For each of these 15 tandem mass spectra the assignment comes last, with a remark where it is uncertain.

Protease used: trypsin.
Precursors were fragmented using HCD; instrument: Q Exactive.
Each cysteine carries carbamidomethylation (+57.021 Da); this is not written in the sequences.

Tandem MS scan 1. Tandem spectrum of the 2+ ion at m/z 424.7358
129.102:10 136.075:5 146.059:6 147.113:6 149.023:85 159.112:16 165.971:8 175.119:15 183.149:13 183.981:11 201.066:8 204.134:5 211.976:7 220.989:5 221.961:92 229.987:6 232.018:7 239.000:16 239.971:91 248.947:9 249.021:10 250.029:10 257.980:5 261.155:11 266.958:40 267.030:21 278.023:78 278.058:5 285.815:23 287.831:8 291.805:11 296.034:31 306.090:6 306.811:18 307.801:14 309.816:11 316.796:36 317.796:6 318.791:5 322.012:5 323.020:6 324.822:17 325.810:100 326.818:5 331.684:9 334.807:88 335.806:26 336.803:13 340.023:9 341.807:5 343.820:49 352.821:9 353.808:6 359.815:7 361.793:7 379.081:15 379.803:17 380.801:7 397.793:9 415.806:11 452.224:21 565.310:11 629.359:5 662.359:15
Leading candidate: unassigned
Precursor neutral mass: 847.457 Da

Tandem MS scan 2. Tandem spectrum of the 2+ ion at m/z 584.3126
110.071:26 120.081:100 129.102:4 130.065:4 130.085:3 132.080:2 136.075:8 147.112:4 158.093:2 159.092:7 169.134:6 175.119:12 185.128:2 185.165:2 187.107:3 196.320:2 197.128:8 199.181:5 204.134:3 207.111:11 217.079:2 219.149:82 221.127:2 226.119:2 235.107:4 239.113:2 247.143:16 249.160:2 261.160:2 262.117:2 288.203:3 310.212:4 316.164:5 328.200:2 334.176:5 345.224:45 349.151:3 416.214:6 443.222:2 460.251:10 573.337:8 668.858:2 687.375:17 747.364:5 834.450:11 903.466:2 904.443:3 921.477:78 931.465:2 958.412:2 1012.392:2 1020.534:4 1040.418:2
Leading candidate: no reliable match
Precursor neutral mass: 1166.611 Da

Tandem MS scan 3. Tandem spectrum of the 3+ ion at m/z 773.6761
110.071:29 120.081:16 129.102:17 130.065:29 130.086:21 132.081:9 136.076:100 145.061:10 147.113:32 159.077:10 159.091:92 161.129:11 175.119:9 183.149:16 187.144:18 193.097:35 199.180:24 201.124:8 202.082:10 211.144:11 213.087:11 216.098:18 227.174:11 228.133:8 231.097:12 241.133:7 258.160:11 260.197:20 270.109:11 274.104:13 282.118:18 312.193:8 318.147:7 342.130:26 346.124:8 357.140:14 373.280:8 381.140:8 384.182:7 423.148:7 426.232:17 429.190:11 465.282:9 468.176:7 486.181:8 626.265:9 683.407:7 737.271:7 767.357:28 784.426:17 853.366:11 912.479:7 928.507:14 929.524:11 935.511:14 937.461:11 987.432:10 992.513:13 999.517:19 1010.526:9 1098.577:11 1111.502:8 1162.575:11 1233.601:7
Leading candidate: no peptide assigned
Precursor neutral mass: 2318.006 Da

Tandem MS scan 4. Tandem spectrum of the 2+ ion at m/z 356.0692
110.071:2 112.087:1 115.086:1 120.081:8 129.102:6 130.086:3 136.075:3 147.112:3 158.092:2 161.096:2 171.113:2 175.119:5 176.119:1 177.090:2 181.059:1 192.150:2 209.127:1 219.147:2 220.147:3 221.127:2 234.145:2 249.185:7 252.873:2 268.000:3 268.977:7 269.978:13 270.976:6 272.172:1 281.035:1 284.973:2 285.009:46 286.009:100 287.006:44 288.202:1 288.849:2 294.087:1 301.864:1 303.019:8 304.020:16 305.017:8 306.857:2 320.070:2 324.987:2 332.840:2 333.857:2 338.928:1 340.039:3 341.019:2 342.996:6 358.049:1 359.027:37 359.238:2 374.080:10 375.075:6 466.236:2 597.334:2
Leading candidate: no confident match
Precursor neutral mass: 710.124 Da

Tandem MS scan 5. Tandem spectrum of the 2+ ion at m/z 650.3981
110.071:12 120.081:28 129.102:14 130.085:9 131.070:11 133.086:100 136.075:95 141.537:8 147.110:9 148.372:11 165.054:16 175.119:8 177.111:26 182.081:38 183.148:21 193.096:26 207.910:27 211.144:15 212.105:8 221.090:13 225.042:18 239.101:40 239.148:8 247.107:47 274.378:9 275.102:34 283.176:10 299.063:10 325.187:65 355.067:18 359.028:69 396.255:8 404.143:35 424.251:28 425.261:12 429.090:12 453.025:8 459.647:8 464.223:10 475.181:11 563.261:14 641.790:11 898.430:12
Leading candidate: not identified
Precursor neutral mass: 1298.782 Da

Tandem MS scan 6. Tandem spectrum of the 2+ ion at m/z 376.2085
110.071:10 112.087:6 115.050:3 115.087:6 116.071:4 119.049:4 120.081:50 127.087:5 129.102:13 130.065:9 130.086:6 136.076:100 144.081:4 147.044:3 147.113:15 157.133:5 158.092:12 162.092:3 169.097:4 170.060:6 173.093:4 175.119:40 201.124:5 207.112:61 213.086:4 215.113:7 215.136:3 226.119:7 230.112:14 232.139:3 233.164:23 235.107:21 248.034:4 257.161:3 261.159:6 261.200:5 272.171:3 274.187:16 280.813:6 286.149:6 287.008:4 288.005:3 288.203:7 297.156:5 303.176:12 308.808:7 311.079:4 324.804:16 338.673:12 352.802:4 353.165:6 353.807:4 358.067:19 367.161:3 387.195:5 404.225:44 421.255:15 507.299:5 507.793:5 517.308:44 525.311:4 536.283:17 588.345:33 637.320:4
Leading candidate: YAITAGR, probability 95%
PTMs: none | Precursor neutral mass: 750.402 Da
Assignments:
m/z 112.087: immonium R-NH3
m/z 136.076: immonium Y
m/z 158.092: y1-NH3
m/z 173.093: TA internal
m/z 175.119: y1
m/z 207.112: a2
m/z 215.113: y2-NH3
m/z 230.112: TAG internal
m/z 232.139: y2
m/z 235.107: b2
m/z 286.149: y3-NH3
m/z 303.176: y3
m/z 387.195: y4-NH3
m/z 404.225: y4
m/z 517.308: y5
m/z 588.345: y6

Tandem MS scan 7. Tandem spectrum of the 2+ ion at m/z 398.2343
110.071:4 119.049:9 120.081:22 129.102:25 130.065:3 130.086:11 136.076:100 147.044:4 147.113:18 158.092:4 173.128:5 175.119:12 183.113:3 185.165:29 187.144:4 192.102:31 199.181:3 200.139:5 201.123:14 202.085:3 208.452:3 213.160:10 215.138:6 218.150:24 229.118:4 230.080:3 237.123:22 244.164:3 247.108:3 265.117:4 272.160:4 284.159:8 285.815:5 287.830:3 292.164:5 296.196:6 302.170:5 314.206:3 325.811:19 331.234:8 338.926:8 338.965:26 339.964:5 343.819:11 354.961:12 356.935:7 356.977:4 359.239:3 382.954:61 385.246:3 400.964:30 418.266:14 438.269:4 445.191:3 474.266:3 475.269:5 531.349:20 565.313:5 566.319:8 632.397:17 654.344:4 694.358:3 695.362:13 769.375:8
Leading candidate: YTLSIAK, probability 98%
PTMs: none | Precursor neutral mass: 794.454 Da
Assignments:
m/z 129.102: y1-H2O
m/z 130.086: y1-NH3
m/z 136.076: immonium Y
m/z 147.113: y1
m/z 200.139: y2-H2O
m/z 201.123: y2-NH3
m/z 218.150: y2
m/z 237.123: a2
m/z 247.108: b2-H2O
m/z 265.117: b2
m/z 272.160: SIA internal
m/z 284.159: TLS-H2O internal
m/z 302.170: TLS internal
m/z 314.206: y3-NH3
m/z 331.234: y3
m/z 385.246: LSIA internal
m/z 418.266: y4
m/z 531.349: y5
m/z 632.397: y6

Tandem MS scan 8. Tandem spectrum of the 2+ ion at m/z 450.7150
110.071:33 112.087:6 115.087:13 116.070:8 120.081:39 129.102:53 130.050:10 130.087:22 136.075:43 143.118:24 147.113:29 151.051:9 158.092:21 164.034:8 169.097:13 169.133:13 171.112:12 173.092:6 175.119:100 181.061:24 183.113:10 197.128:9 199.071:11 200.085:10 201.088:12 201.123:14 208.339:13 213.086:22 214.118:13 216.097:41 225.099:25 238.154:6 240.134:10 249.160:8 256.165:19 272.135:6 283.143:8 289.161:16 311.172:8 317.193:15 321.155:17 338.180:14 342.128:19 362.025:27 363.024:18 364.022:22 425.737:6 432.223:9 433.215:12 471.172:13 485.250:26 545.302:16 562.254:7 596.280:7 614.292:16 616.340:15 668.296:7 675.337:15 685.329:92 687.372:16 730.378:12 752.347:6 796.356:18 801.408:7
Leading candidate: SQAEFYR, probability 90%
PTMs: none | Precursor neutral mass: 899.415 Da
Assignments:
m/z 112.087: immonium R-NH3
m/z 120.081: immonium F
m/z 136.075: immonium Y
m/z 158.092: y1-NH3
m/z 175.119: y1
m/z 199.071: b2-NH3
m/z 216.097: b2
m/z 321.155: y2-NH3
m/z 338.180: y2
m/z 485.250: y3
m/z 596.280: y4-H2O
m/z 614.292: y4
m/z 668.296: y5-NH3
m/z 685.329: y5
m/z 796.356: y6-NH3

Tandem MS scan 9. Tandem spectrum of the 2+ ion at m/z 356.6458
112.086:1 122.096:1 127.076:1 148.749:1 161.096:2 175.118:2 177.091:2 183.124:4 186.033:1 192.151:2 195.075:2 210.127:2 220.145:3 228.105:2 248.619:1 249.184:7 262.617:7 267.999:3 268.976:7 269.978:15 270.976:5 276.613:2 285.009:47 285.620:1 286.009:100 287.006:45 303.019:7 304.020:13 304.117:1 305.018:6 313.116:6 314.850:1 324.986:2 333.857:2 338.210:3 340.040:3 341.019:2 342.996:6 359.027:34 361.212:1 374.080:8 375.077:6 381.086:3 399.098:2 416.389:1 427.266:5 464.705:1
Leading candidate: none found
Precursor neutral mass: 711.277 Da

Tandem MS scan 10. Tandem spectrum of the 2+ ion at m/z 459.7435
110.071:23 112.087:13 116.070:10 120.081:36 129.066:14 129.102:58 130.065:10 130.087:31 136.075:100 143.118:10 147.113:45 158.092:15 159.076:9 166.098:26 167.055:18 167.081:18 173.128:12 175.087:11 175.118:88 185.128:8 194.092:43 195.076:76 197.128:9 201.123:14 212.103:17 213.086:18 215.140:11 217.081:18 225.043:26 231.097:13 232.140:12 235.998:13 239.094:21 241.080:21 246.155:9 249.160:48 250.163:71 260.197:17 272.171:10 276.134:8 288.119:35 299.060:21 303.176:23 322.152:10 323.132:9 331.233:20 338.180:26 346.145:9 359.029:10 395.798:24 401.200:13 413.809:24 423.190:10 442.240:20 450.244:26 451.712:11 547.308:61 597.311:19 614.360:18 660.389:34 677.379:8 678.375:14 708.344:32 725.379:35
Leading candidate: EELSEALK, probability 85%; or something unlisted, probability 15%
PTMs: none | Precursor neutral mass: 917.472 Da
Assignments:
m/z 129.102: y1-H2O
m/z 130.087: y1-NH3
m/z 147.113: y1
m/z 231.097: a2
m/z 241.080: b2-H2O
m/z 260.197: y2
m/z 331.233: y3
m/z 547.308: y5
m/z 660.389: y6

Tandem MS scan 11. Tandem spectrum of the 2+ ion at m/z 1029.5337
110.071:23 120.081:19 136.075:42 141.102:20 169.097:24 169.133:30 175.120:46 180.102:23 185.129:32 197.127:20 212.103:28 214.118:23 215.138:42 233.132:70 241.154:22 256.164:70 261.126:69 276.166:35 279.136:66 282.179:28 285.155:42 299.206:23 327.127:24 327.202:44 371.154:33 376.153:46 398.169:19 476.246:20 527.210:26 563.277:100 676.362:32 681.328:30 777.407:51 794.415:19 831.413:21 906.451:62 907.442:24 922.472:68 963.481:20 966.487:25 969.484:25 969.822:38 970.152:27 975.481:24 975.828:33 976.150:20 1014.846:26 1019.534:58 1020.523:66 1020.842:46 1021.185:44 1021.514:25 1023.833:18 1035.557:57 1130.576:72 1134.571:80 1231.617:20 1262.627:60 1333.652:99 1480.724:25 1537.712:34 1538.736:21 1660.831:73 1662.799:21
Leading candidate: ALAAAPNDAEVLGALGQAYSR, probability 90%
PTMs: none | Precursor neutral mass: 2057.053 Da
Assignments:
m/z 136.075: immonium Y
m/z 175.120: y1
m/z 185.129: b2
m/z 214.118: AAA internal
m/z 256.164: b3
m/z 299.206: a4
m/z 327.127: PND internal
m/z 327.202: b4
m/z 398.169: APND internal
m/z 527.210: PNDAE internal
m/z 681.328: y6
m/z 794.415: y7
m/z 922.472: y9
m/z 1020.523: p-H2O 2+
m/z 1035.557: y10
m/z 1660.831: y16

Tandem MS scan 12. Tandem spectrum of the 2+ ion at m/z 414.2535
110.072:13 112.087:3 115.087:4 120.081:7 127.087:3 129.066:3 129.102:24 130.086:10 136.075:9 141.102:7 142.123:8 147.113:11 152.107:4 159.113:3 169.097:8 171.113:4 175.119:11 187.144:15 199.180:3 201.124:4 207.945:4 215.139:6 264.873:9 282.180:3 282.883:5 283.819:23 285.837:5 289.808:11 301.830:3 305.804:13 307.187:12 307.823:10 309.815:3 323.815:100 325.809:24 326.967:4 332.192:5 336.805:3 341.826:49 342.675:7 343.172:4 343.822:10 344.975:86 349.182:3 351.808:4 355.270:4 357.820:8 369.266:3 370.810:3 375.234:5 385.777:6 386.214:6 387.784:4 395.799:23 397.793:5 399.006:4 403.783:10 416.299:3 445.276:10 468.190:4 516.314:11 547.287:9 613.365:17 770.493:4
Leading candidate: LTPALGQK, probability 80%; or something unlisted, probability 20%
Precursor neutral mass: 826.492 Da
Assignments:
m/z 129.102: y1-H2O
m/z 130.086: y1-NH3
m/z 147.113: y1
m/z 187.144: a2
m/z 215.139: b2
m/z 307.187: y6 2+
m/z 332.192: y3
m/z 445.276: y4
m/z 516.314: y5
m/z 613.365: y6

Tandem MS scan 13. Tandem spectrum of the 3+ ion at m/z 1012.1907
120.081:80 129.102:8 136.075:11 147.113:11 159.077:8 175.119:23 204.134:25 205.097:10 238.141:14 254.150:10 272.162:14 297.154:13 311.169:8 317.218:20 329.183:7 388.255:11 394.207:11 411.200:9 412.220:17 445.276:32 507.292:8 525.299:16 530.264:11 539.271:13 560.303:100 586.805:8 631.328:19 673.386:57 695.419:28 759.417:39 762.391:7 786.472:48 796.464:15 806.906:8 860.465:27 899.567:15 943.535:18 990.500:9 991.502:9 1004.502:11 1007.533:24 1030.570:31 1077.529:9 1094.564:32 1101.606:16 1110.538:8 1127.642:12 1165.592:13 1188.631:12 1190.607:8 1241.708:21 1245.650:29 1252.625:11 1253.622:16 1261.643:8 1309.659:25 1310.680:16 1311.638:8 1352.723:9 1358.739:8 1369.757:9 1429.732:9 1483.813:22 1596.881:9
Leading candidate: FGFPAQNIVHTESLALGSASFTPM(ox)QLVR, probability 90%
PTMs: oxidation on M24 | Precursor neutral mass: 3033.550 Da
Assignments:
m/z 120.081: immonium F
m/z 175.119: y1
m/z 205.097: b2
m/z 254.150: SLA-H2O internal
m/z 272.162: SLA internal
m/z 297.154: PAQ internal
m/z 329.183: ALGS internal
m/z 411.200: PAQN internal
m/z 539.271: y9-NH3 2+
m/z 695.419: y6-CH4SO
m/z 759.417: y6
m/z 762.391: b14-H2O 2+
m/z 796.464: y7-CH4SO
m/z 806.906: b15 2+
m/z 860.465: y7
m/z 943.535: y8-CH4SO
m/z 990.500: y8-NH3
m/z 991.502: y8-NH3 M+1
m/z 1007.533: y8
m/z 1030.570: y9-CH4SO
m/z 1077.529: y9-NH3
m/z 1094.564: y9
m/z 1101.606: y10-CH4SO
m/z 1165.592: y10
m/z 1188.631: y11-CH4SO
m/z 1245.650: y12-CH4SO
m/z 1252.625: y11
m/z 1253.622: y11 M+1
m/z 1309.659: y12
m/z 1358.739: y13-CH4SO

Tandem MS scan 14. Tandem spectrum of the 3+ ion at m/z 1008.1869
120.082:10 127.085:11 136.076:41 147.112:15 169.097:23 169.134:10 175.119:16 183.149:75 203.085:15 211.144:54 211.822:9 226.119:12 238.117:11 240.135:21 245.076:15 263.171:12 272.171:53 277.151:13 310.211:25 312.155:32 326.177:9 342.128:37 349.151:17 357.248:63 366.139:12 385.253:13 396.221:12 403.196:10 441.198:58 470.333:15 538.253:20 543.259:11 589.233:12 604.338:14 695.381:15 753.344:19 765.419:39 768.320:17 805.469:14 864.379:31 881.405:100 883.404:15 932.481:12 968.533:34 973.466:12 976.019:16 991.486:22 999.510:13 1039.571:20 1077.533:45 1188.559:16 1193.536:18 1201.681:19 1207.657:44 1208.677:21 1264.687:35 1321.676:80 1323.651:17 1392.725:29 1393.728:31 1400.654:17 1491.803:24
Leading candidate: IPDNQGQQPVDEPIVAGGPAAYFSTLPIK, probability 99%
PTMs: none | Precursor neutral mass: 3021.539 Da
Assignments:
m/z 120.082: immonium F
m/z 136.076: immonium Y
m/z 147.112: y1
m/z 169.097: PA internal
m/z 183.149: a2
m/z 211.144: b2
m/z 226.119: QP internal
m/z 240.135: PAA internal
m/z 245.076: DE internal
m/z 310.211: PIV internal
m/z 312.155: PVD internal
m/z 326.177: b3
m/z 342.128: DEP internal
m/z 357.248: y3
m/z 403.196: PAAY internal
m/z 441.198: PVDE internal
m/z 470.333: y4
m/z 604.338: y11 2+
m/z 753.344: b7
m/z 805.469: y7
m/z 864.379: b8-NH3
m/z 881.405: b8
m/z 968.533: y8
m/z 1039.571: y9
m/z 1077.533: b10
m/z 1207.657: y11
m/z 1264.687: y12
m/z 1392.725: y14
m/z 1393.728: y14 M+1
m/z 1400.654: b13-H2O
m/z 1491.803: y15

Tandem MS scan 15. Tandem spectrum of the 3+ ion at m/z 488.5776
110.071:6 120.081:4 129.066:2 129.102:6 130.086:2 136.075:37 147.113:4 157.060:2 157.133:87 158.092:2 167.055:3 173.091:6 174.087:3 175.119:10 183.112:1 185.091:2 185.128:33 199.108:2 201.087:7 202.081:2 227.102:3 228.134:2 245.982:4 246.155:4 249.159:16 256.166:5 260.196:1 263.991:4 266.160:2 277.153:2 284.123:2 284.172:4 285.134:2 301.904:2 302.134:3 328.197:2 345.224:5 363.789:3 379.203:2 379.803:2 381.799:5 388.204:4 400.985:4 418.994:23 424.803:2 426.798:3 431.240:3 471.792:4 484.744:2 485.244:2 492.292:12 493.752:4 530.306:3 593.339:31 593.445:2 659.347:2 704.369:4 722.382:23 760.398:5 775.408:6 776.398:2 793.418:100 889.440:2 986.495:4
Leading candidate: YLNSPETEVFHK, probability 90%; or YLNSPETDIFHK, probability 5%
PTMs: none | Precursor neutral mass: 1462.711 Da
Assignments (best match):
m/z 110.071: immonium H
m/z 120.081: immonium F
m/z 129.102: y1-H2O
m/z 130.086: y1-NH3
m/z 136.075: immonium Y
m/z 147.113: y1
m/z 249.159: a2
m/z 266.160: y2-H2O
m/z 277.153: b2
m/z 284.172: y2
m/z 431.240: y3
m/z 484.744: y8-H2O 2+
m/z 485.244: y8-NH3 2+
m/z 493.752: y8 2+
m/z 530.306: y4
m/z 659.347: y5
m/z 760.398: y6
m/z 889.440: y7
m/z 986.495: y8